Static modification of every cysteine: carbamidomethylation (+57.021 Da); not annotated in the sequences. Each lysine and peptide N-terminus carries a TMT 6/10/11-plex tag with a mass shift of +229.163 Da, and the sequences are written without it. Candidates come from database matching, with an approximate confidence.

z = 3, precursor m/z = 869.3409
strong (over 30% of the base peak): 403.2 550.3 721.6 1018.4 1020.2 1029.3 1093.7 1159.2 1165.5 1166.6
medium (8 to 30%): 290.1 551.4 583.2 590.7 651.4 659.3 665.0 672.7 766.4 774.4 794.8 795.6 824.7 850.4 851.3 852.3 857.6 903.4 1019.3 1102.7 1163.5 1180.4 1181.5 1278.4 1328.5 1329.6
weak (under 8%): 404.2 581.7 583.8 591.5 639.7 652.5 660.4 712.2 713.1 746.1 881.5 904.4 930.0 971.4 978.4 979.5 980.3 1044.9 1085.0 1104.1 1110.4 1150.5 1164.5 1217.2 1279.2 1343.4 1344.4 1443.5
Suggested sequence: NWEDEDFYDS[Phospho]DDDTFLDR
How sure: 99%
Competing matches: none close
Molecular formula: C107[13C]4H150N24[15N]O46P
Calculated monoisotopic mass: 2605.0009 Da
Explained intensity: 72%
Cleavages seen: 13 of 17
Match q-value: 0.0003
From protein: Kanadaptin (SLC4A1AP, Q9BWU0)
Residues: 403-420
Species: Homo sapiens
Measured neutral mass: 2605.001 Da
Order taken from the database: N1-E3, S10-D11, D17-R18
Fragment assignments:
y2 290.1
y3 403.2
y3+i 404.2
y4 550.3
y4+i 551.4
b7^2 583.2
y10-H3PO4^2 590.7
y10^2 639.7
y5 651.4
y5+i 652.5
b3 659.3
b3+i 660.4
b8^2 665.0
y11-H2O^2 712.2
y11^2 721.6
y12-H3PO4^2 746.1
y6 766.4
b4 774.4
y12^2 794.8
y13^2 852.3
y7 881.5
b5 903.4
b5+i 904.4
b6 1018.4
b6+i 1019.3
b14^2 1029.3
b15^2 1102.7
b16-H3PO4^2 1110.4
b16^2 1159.2
y9 1163.5
y9+i 1164.5
b7 1165.5
b7+i 1166.6
y10-H3PO4 1180.4
y10-H3PO4+i 1181.5
y10 1278.4
y10+i 1279.2
b8 1328.5
b8+i 1329.6
b9 1443.5

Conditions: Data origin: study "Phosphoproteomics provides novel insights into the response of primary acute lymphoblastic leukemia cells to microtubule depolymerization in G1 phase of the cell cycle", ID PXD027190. The sample was obtained from Homo sapiens. Recorded for this sample: strain: ALL-5 primary acute lymphoblastic leukemia cells; material: cells (G1 phase, elutriated); health: acute lymphoblastic leukemia; medium: Iscove's Modified Dulbecco's Medium with supplements; extract: phosphopeptide enriched (TiO2 and Fe-NTA). Protease for the digest: trypsin. MS/MS acquired on Orbitrap Fusion Lumos. MS2 resolution: low (0.5 m/z tolerance).